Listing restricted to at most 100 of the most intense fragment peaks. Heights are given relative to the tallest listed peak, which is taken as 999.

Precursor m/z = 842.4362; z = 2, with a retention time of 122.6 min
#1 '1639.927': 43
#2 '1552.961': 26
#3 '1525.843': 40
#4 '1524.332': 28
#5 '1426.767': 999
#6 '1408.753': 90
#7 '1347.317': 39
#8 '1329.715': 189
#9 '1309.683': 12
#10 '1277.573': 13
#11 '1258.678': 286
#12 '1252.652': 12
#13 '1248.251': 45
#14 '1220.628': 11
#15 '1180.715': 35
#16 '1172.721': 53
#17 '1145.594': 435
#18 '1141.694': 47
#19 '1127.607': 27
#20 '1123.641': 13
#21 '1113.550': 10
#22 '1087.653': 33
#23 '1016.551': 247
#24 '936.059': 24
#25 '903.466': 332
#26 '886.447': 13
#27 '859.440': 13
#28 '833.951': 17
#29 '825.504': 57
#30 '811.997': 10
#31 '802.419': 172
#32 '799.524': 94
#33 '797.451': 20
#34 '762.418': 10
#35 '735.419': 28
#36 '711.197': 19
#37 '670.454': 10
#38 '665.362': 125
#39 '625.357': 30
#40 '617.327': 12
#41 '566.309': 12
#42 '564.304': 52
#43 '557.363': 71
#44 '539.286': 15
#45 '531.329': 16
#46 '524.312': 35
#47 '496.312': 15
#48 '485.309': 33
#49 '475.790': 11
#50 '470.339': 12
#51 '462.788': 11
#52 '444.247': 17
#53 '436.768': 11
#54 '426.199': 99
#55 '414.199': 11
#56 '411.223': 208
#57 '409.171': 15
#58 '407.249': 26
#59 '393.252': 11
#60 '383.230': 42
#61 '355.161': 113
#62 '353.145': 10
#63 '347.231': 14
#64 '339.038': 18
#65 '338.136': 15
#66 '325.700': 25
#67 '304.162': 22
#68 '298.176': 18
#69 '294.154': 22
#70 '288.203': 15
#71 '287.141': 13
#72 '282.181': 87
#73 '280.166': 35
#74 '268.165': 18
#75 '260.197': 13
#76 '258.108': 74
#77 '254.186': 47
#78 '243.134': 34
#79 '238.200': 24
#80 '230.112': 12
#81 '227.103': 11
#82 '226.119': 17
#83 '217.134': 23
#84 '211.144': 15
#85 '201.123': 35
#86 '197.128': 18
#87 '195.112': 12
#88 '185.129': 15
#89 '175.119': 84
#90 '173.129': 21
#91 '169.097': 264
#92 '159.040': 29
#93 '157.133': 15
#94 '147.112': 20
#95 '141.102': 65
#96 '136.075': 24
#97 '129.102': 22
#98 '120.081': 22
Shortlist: {"(+43.01)-DVPAIEITHTFLER": "90%"}
Mods: carbamylation on the N-terminus
Elemental formula: C75H118N20O24
Monoisotopic mass: 1682.8628 Da
Mass error: -2.9 ppm
Intensity explained: 72%
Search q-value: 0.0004
Protein: Amine oxidase [flavin-containing] A (Maoa, P21396)
Measured neutral mass: 1682.858 Da
Residues the ladder does not order: T10-L12
What each peak is: Imm-F 120.081, int PA-CO 141.102, int AI-CO 157.133, b1 159.040, int PA 169.097, y1 175.119, int AI 185.129, int VP 197.128, a2 230.112, int IE 243.134, b2 258.108, int VPA 268.165, int PAI 282.181, y2 304.162, b3 355.161, int PAIE 411.223, b4 426.199, b5 539.286, int PAIEIT 625.357, y5 665.362, y6 802.419, y7-NH3 886.447, y7 903.466, y8 1016.551, y9 1145.594, y10 1258.678, y11 1329.715, y12-H2O 1408.753, y12 1426.767, y13 1525.843

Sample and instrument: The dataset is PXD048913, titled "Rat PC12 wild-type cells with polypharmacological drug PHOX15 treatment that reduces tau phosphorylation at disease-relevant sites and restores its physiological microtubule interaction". Organism(s): Rattus norvegicus. enzyme=trypsin. Mass spectrometer used: Q Exactive.